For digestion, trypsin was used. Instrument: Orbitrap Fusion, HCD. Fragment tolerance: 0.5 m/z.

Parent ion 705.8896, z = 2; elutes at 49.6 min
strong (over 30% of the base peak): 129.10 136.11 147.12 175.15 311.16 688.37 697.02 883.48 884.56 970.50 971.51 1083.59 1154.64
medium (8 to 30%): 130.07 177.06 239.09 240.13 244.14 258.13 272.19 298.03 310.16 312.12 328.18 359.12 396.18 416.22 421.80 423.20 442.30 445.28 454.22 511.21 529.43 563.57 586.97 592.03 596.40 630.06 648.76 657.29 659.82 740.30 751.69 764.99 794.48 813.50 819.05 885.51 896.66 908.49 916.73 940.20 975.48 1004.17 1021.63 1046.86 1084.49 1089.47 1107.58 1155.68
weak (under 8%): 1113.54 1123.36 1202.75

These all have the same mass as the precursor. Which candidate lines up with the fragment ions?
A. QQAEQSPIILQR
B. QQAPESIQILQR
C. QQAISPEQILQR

C
A count of matched b and y ions gives 6 for A, 7 for B and 10 for C.

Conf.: 0.99
Marked peaks: 175.15 y1 +R, 416.22 y3 +LQ, 529.43 y4 +I, 657.29 y5 +Q, 883.48 y7 +PE, 442.30 y7²⁺, 970.50 y8 +S, 1083.59 y9 +I, 1154.64 y10 +A, 328.18 b3 +QQA, 239.09 b2-H2O, 240.13 b2-NH3, 310.16 b3-H2O, 311.16 b3-NH3, 423.20 b4-H2O, 511.21 b5-NH3, 697.02 precursor-H2O²⁺, 884.56 y7 iso1, 971.51 y8 iso1, 1084.49 y9 iso1, 1155.68 y10 iso1